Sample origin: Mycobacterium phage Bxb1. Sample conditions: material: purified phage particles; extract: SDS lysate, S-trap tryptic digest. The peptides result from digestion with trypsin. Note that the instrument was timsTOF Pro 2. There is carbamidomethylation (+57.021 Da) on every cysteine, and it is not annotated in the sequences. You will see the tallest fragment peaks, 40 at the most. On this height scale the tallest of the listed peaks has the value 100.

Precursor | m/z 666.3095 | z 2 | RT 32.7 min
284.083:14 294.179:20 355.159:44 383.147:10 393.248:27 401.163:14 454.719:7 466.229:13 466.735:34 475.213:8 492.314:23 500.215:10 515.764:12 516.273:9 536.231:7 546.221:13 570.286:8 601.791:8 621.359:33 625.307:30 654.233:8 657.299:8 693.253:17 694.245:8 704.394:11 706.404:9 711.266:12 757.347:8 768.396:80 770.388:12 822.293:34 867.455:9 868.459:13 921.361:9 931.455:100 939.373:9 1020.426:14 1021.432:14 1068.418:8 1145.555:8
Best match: EGDVYM[Oxidation]EVVFK, 0.99
Elemental formula: C60H90N12O20S | Theoretical neutral mass: 1330.6115 Da | Order not shown by the fragments: F10-K11
Peak labels: 284.083 b3-H2O | 294.179 y2 | 393.248 y3 | 401.163 b4 | 466.229 y7^2+ | 492.314 y4 | 515.764 y8^2+ | 546.221 b5-H2O | 601.791 y10^2+ | 621.359 y5 | 657.299 precursor-H2O^2+ | 693.253 b6-H2O | 704.394 y6-CH4SO | 711.266 b6 | 768.396 y6 | 822.293 b7-H2O | 867.455 y7-CH4SO | 921.361 b8-H2O | 931.455 y7 | 939.373 b8 | 1020.426 b9-H2O | 1021.432 b9-H2O iso1 | 1145.555 y9